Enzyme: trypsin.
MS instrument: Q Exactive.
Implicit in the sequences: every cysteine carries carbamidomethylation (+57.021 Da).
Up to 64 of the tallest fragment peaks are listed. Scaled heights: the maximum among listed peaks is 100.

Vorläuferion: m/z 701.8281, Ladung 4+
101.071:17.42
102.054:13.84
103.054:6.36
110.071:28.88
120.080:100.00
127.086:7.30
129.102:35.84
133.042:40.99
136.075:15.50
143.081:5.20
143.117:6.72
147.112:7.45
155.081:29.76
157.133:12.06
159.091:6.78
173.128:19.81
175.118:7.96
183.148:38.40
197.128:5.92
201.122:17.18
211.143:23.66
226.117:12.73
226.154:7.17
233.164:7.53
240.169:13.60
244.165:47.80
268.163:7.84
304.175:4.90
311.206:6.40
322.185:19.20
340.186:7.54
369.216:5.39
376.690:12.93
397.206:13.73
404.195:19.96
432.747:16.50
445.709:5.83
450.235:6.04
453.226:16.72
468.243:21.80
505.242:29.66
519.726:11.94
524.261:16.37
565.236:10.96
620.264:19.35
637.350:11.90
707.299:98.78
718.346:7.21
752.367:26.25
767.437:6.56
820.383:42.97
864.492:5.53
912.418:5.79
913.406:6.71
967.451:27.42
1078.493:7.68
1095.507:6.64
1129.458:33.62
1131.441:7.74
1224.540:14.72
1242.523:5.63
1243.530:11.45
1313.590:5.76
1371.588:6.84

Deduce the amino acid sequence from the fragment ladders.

Precursor: m/z 701.8281; charge: 4+; neutral mass: 2803.283 Da.

The y series is read from the C-terminus and starts from water plus a proton (19.018):
y1 147.112: +128.094 = K
y2 244.165: +97.053 = P
y3 404.195: +160.030 = C(+57.02)
y4 505.242: +101.047 = T
y5 620.264: +115.022 = D
y6 707.299: +87.035 = S
y7 820.383: +113.084 = L/I
y8 967.451: +147.068 = F
y9 1095.507: +128.056 = Q
y10 1224.540: +129.033 = E
Delta mass, final y ion to intact peptide (MH+): 1579.75 = a gap, left open

b ions, from the N-terminus, starting at a proton (1.007):
b(n) 322.185: +321.178 = a gap, left open
b(n) 453.226: +131.041 = M
b(n) 524.261: +71.035 = A
b(n) 637.350: +113.089 = L/I
b(n) 752.367: +115.017 = D
b(n) 1129.458: +377.091 = a gap, left open
b(n) 1242.523: +113.065 = L/I

Joining the ladders at b 1242.523 and y 1224.540: 338.23 = a gap, left open

From these steps alone: <321.178>MALD<377.091>L<338.23>EQFLSDTCPK. Each L may be isoleucine.

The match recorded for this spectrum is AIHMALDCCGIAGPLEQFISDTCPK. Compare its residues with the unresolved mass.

AIH weighs 321.180, for the gap of 321.178.
C(+57.02)C(+57.02)G weighs 377.083, for the gap of 377.091.
AGPL weighs 338.195, for the gap of 338.23.
Total: 2803.280 Da calculated, 2803.283 Da from the precursor.

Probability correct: 0.99
Fragment matches: {"immonium Q": 101.071, "immonium E": 102.054, "immonium H": 110.071, "immonium F": 120.080, "GP-CO internal": 127.086, "y(1)-H2O": 129.102, "immonium C(cam)": 133.042, "y(1)": 147.112, "GP internal": 155.081, "a(2)": 157.133, "IS-CO internal": 173.128, "PL-CO internal": 183.148, "IS internal": 201.122, "PL internal": 211.143, "AGP internal": 226.117, "y(2)-H2O": 226.154, "y(2)": 244.165, "GPL internal": 268.163, "b(3)-H2O": 304.175, "b(3)": 322.185, "PLE internal": 340.186, "b(7)^2": 376.690, "GPLE internal": 397.206, "y(3)": 404.195, "b(4)": 453.226, "PLEQ internal": 468.243, "y(4)": 505.242, "b(5)": 524.261, "b(10)^2": 565.236, "y(5)": 620.264, "b(6)": 637.350, "y(6)": 707.299, "b(7)": 752.367, "y(7)": 820.383, "y(8)": 967.451, "y(9)-NH3": 1078.493, "y(9)": 1095.507, "b(10)": 1129.458, "y(10)": 1224.540, "b(11)": 1242.523, "b(12)": 1313.590}